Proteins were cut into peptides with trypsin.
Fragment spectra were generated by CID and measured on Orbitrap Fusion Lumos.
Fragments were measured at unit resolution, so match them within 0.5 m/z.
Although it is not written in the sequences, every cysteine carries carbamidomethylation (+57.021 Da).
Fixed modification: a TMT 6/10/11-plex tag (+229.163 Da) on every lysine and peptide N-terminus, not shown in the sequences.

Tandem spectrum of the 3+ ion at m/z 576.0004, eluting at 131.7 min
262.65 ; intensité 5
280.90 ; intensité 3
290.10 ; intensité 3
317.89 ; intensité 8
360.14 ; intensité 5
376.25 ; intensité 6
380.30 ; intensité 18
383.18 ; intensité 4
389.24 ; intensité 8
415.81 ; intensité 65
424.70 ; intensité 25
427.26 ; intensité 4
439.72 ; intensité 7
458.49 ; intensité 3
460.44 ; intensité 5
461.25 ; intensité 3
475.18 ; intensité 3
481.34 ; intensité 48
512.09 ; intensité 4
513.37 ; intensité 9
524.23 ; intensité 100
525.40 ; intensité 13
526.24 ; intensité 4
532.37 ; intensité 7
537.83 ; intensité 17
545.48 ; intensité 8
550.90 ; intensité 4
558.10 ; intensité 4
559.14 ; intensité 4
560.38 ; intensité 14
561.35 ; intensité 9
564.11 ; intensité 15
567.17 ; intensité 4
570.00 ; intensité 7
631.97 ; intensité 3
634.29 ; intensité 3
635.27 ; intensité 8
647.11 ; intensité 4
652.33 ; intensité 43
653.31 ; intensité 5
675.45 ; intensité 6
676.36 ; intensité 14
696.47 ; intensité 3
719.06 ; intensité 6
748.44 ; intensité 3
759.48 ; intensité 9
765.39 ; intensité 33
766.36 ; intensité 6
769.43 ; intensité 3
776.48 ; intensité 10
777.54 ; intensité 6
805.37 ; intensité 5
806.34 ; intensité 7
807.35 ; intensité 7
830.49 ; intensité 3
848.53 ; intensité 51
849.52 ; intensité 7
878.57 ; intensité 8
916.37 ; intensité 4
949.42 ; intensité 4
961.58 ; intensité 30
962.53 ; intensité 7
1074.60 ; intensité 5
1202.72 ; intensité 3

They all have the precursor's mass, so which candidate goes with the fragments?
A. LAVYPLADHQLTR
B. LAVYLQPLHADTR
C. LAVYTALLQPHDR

(C)
The number of matched b and y ions is 6 for A, 4 for B and 20 for C.

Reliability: almost certain, 99%
Fragment ions: y2 = 290.10 | y3 = 427.26 | y4 = 524.23 | y4^2+ = 262.65 | y5 = 652.33 | y6 = 765.39 | y6^2+ = 383.18 | y7 = 878.57 | y7^2+ = 439.72 | y8^2+ = 475.18 | b3 = 513.37 | b4 = 676.36 | b5^2+ = 389.24 | b6 = 848.53 | b6^2+ = 424.70 | b7 = 961.58 | b7^2+ = 481.34 | b8 = 1074.60 | b8^2+ = 537.83 | b9 = 1202.72 | b11^2+ = 719.06 | b12^2+ = 776.48 | y5-18 = 634.29 | y5-17 = 635.27 | b5-18 = 759.48 | b6-18 = 830.49 | b6-18^2+ = 415.81 | y4 13C = 525.40 | y5 13C = 653.31 | y6 13C = 766.36 | b6 13C = 849.52 | b7 13C = 962.53